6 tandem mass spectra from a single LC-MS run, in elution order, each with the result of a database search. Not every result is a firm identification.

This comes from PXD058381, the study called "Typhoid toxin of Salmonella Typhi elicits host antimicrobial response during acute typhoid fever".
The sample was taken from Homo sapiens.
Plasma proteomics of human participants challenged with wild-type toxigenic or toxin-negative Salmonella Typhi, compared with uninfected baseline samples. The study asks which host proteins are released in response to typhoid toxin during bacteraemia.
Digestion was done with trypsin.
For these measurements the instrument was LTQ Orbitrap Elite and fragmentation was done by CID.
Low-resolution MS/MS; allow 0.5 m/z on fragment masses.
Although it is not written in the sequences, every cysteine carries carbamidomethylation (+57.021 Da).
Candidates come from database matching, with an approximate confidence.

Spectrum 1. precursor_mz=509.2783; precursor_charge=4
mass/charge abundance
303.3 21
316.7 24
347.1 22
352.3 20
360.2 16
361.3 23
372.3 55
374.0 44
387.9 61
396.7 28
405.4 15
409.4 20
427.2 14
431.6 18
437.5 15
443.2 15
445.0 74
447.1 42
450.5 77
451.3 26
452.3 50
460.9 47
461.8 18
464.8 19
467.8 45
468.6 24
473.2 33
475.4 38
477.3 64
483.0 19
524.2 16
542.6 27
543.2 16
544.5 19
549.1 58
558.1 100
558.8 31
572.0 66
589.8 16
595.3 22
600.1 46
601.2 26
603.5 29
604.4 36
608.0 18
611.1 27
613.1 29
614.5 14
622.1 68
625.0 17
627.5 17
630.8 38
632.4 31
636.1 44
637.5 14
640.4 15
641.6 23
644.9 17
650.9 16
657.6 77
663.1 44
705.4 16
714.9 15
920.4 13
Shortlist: {"AGPHCPTAQLIATLKN[Deamidated]GRK": "98%"}
Calculated monoisotopic mass: 2033.0840 Da
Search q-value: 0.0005
Measured neutral mass: 2033.084 Da
Order not fixed by the main ion series: A1-G2, P3-T7, L10-L14, R18-K19
Marked peaks: y2+ at 303.3; y3+ at 360.2; b7++ at 361.3; b8++ at 396.7; b9++ at 460.9; y4+ at 475.4; y10++ at 558.1; y5+ at 603.5; y11++ at 622.1; y17+++ at 636.1; y12++ at 657.6; b9+ at 920.4

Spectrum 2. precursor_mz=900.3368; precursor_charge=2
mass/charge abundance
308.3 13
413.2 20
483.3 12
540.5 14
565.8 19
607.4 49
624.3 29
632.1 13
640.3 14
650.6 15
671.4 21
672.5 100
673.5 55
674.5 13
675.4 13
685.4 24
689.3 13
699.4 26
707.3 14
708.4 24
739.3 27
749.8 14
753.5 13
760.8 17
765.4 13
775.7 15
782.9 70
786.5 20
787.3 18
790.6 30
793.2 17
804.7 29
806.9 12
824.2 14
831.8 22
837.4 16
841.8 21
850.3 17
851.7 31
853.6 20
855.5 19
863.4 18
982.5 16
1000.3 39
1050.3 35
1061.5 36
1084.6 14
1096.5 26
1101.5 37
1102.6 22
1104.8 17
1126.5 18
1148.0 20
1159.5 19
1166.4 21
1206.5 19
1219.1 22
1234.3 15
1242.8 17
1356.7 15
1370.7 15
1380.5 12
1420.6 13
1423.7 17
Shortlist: {"GDEEMHCSDDGFWSK": "65%", "other": "35%"}
Measured neutral mass: 1798.659 Da
Marked peaks: b4-H2O+ at 413.2; y5-NH3+ at 607.4; y5+ at 624.3; a6+ at 671.4; y11++ at 685.4; b6+ at 699.4; y6+ at 739.3; y12++ at 749.8; y7-NH3+ at 837.4; b9+ at 1061.5; y9+ at 1101.5; y9+ 13C at 1102.6; b12+ at 1380.5

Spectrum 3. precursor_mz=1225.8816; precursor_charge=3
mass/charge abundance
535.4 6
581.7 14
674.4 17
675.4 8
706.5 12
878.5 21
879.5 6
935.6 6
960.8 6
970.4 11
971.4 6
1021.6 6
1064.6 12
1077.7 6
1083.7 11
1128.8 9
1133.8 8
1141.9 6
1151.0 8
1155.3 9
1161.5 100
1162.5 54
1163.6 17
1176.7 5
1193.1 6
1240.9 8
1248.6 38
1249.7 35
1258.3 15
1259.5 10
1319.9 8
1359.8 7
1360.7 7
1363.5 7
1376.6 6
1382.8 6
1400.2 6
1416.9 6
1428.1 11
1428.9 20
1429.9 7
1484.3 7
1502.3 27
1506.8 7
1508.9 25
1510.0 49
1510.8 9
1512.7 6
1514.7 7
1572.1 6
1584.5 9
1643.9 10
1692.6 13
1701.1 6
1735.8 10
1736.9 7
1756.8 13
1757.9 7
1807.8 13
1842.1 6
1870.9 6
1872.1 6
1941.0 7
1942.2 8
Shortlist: {"AD[Dehydrated]DKVYPGEQYTYMLLATEEQSPGEGDGNCVTR": "40%", "ADD[Dehydrated]KVYPGEQYTYMLLATEEQSPGEGDGNCVTR": "40%", "ADDKVYPGEQYT[Dehydrated]YMLLATEEQSPGEGDGNCVTR": "5%", "other": "15%"}
Protein's organism: Homo sapiens
Measured neutral mass: 3674.623 Da
Marked peaks, assuming the first: y4+ at 535.4; b6+ at 674.4; y6+ at 706.5; y8+ at 878.5; y8+ 13C at 879.5; b16++ at 935.6; b18++ at 1021.6; y10+ at 1064.6; y21-H2O++ at 1155.3; y11+ at 1161.5; y11+ 13C at 1162.5; y12+ at 1248.6; y12+ 13C at 1249.7; b22++ at 1258.3; y13+ at 1376.6; b26++ at 1428.1; b13+ at 1512.7; b14+ at 1643.9; b31++ at 1701.1; y16+ at 1735.8; y16+ 13C at 1736.9; b15+ at 1756.8; b15+ 13C at 1757.9; b17+ at 1941.0

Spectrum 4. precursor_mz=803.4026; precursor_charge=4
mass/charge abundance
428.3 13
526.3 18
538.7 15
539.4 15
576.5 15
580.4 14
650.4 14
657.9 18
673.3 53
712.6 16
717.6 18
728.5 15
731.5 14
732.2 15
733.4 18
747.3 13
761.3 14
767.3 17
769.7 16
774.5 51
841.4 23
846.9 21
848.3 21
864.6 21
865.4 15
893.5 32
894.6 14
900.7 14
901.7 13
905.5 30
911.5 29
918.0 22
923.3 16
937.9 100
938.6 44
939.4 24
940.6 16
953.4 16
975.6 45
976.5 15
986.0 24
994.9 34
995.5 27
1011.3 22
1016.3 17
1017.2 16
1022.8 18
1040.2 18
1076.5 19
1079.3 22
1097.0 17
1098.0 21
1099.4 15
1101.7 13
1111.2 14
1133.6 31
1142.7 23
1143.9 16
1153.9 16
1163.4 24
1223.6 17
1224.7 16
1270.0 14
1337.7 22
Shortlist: {"[Formyl]-RMPITYDNGFLFIHTDKPVYTPDQSVK": "35%", "other": "65%"}
Measured neutral mass: 3209.581 Da
Marked peaks: b4+ at 526.3; y6+ at 673.3; y20+++ at 769.7; y7+ at 774.5; y15++ at 864.6; b7+ at 905.5; b15++ at 918.0; y16++ at 937.9; b16++ at 975.6; y17++ at 994.9; b9+ at 1076.5; y19++ at 1097.0; y10+ at 1133.6; y20++ at 1153.9; b10+ at 1223.6; b10+ 13C at 1224.7; b21++ at 1270.0

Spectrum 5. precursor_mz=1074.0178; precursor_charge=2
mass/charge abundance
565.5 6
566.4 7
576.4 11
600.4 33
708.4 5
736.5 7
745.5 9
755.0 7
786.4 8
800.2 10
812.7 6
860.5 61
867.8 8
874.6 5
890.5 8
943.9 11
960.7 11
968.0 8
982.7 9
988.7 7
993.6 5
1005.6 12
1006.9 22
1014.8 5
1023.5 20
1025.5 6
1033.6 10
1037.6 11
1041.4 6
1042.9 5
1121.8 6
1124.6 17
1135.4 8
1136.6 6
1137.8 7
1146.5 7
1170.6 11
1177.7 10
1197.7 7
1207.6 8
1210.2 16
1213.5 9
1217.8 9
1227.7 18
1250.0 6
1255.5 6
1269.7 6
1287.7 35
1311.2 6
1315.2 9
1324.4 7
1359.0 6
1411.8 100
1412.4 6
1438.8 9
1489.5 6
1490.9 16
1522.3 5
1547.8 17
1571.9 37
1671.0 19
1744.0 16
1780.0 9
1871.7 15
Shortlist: {"ALEYVCPSGFYPYPVQTR": "99%"}
Calculated monoisotopic mass: 2146.0194 Da
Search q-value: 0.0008
Protein's organism: Homo sapiens
Measured neutral mass: 2146.021 Da
Order not fixed by the main ion series: A1-Y4, P7-S8, P12-Y13, P14-V15, Q16-R18
Marked peaks: b5+ at 576.4; y5+ at 600.4; a6+ at 708.4; b6+ at 736.5; y6-H2O+ at 745.5; y13++ at 786.4; y7+ at 860.5; y8-H2O+ at 1005.6; y8+ at 1023.5; b10+ at 1124.6; y9+ at 1170.6; y10+ at 1227.7; b11-H2O+ at 1269.7; b11+ at 1287.7; y12+ at 1411.8; b13+ at 1547.8; y13+ at 1571.9; y14+ at 1671.0; b15+ at 1744.0

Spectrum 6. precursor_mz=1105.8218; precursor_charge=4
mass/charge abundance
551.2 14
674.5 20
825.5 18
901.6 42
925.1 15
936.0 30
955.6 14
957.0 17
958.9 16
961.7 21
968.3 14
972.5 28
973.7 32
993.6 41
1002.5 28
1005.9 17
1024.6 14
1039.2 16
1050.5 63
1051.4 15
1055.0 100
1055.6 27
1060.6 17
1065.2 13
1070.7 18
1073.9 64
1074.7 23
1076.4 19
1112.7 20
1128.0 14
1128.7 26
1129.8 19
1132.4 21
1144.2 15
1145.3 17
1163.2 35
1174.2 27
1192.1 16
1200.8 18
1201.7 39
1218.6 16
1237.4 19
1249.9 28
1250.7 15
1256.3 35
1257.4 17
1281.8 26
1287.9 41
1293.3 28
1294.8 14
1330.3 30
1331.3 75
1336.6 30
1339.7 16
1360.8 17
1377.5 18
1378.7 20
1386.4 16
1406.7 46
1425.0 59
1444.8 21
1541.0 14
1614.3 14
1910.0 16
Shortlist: {"GFPIKEDFLEQSEQLFGAKPVSLTGKQEDDLANINQWVK isolated at M+1": "85%", "other": "15%"}
Calculated monoisotopic mass: 4418.2434 Da
Protein's organism: Homo sapiens
Measured neutral mass: 4419.258 Da (M+1 peak)
Order not fixed by the main ion series: G1-K5, E6-Q14, L15-F16, G17-A18, P20-Q27, E28-D29, D30-L31, N33-I34, N35-K39
Marked peaks: y5+ at 674.5; y7+ at 901.6; y8+ at 972.5; y19-H2O++ at 1070.7; b29+++ or b19-H2O++ at 1073.9; y20++ at 1128.0; y21++ at 1192.1; y10+ at 1200.8; y23++ at 1256.3; y34+++ at 1293.3; y25++ at 1386.4; y12+ at 1444.8